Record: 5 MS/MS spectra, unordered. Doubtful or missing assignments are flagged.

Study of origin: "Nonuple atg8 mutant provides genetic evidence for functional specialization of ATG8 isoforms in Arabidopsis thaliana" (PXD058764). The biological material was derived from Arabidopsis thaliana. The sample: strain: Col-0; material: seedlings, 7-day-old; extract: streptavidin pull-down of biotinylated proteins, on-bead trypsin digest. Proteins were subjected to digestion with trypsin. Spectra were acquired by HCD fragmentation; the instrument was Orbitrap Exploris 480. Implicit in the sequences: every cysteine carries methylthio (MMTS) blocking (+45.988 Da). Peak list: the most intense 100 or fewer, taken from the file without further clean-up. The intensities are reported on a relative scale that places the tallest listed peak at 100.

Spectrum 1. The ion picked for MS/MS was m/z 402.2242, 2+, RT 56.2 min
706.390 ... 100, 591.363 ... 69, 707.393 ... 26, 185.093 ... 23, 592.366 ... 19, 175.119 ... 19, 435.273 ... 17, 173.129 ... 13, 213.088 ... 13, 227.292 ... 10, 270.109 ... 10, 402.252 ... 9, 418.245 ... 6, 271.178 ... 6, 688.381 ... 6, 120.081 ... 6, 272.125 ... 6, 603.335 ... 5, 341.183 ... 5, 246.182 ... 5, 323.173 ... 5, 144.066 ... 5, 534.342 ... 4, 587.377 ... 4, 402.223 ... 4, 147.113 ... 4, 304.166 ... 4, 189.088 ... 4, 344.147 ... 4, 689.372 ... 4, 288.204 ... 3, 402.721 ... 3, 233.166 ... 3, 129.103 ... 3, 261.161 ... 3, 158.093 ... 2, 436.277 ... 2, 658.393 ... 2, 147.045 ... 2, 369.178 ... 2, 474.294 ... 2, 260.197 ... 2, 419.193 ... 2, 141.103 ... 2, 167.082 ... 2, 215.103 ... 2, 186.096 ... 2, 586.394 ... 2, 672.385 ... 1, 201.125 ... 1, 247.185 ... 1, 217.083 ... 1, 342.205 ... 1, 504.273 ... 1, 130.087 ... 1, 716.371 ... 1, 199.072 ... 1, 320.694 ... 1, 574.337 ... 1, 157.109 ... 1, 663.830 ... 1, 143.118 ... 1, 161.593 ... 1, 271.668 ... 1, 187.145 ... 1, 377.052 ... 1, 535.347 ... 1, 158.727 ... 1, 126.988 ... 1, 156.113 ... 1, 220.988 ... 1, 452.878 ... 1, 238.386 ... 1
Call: no reliable match

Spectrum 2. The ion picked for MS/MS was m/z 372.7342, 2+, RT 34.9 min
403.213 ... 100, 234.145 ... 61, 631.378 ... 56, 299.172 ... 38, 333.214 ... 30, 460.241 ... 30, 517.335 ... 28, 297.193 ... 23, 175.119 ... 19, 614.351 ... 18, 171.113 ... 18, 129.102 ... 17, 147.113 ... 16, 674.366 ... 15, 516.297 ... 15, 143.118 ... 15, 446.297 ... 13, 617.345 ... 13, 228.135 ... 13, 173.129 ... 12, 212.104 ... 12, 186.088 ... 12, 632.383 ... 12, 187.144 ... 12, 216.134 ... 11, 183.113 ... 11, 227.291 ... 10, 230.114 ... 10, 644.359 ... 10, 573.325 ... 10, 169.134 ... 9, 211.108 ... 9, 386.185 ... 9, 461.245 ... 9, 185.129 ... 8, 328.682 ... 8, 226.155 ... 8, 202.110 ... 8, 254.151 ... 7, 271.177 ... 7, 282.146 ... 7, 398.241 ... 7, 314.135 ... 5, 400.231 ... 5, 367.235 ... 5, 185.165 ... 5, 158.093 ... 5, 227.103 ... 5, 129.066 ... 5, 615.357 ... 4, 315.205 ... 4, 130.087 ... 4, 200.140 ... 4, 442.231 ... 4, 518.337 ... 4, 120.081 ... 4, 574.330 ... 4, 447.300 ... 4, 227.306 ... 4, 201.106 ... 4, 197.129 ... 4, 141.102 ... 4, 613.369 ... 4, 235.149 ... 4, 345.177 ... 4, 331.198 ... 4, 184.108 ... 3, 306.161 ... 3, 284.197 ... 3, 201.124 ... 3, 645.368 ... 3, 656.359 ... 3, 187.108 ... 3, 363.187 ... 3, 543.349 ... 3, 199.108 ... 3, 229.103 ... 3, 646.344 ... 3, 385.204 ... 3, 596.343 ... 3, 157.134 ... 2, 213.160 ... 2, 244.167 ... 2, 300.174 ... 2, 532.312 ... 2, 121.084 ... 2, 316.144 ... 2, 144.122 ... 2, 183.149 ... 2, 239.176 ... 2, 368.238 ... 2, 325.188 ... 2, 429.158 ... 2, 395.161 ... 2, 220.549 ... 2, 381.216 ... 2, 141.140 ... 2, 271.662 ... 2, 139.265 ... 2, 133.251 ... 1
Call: INALVSK (prob. 95%)
Annotated peaks: 234.145: y2, 631.378: y6, 299.172: b3, 333.214: y3, 517.335: y5, 614.351: y6-NH3, 129.102: y1-H2O, 147.113: y1, 446.297: y4, 228.135: b2, 632.383: y6 isotope, 216.134: y2-H2O, 211.108: b2-NH3, 271.177: a3, 282.146: b3-NH3, 398.241: internal-NALV, 615.357: y6-NH3 isotope, 315.205: y3-H2O, 130.087: y1-NH3, 200.140: a2, 518.337: y5 isotope, 447.300: y4 isotope, 613.369: y6-H2O, 235.149: y2 isotope, 284.197: internal-ALV, 300.174: b3 isotope

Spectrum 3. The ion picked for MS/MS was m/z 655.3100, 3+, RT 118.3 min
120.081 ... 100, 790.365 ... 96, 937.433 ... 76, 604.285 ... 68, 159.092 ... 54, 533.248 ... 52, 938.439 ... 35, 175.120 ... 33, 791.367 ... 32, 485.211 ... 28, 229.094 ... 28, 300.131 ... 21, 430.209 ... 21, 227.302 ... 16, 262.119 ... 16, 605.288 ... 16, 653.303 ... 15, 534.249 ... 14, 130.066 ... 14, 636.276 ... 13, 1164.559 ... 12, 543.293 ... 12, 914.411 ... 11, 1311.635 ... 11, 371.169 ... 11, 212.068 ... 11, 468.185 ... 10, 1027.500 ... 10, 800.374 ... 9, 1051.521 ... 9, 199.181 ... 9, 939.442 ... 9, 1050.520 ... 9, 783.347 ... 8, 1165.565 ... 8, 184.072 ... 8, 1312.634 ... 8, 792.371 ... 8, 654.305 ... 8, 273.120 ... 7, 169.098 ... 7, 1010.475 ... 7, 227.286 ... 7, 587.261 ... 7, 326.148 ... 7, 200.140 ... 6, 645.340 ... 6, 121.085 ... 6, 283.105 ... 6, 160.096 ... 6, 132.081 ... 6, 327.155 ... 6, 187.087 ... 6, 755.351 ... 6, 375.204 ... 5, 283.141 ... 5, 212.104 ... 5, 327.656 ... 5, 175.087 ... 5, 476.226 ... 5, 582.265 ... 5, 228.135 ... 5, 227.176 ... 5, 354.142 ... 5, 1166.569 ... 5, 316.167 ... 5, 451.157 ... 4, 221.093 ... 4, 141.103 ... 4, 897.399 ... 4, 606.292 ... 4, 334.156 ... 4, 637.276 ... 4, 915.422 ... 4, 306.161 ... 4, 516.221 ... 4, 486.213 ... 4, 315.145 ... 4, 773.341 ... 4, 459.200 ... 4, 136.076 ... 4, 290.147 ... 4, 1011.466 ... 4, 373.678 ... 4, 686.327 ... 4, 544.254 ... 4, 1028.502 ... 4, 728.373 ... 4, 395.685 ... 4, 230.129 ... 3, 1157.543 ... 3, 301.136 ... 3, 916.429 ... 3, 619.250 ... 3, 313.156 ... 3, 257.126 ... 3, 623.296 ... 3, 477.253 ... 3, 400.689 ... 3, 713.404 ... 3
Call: no confident match

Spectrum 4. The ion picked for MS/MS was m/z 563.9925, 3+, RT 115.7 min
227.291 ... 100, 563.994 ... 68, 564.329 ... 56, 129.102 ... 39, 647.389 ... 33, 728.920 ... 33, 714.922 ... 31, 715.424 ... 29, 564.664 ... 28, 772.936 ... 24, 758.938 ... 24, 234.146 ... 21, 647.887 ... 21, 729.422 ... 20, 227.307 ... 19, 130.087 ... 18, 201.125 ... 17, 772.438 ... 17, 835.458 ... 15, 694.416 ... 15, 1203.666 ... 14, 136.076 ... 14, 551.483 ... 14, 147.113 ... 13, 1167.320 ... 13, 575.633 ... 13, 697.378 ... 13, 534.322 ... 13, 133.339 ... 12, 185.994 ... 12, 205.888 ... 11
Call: no confident match

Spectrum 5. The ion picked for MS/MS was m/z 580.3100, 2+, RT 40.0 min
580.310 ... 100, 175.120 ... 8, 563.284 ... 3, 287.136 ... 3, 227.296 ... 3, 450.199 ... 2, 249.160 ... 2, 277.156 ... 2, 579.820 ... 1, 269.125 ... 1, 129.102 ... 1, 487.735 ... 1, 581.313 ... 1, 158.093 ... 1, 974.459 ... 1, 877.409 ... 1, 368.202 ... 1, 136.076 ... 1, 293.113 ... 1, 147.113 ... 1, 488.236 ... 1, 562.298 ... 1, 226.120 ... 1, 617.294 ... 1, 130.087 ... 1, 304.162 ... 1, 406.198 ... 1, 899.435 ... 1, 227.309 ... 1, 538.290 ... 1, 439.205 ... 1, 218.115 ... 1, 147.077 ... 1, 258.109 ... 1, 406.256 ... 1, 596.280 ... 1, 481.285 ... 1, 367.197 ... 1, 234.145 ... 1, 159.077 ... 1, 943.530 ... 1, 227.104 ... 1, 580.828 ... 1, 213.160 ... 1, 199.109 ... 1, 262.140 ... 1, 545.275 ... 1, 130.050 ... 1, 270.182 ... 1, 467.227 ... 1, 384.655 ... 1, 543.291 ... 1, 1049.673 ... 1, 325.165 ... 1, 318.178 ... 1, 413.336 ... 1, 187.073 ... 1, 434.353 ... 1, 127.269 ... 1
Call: no confident match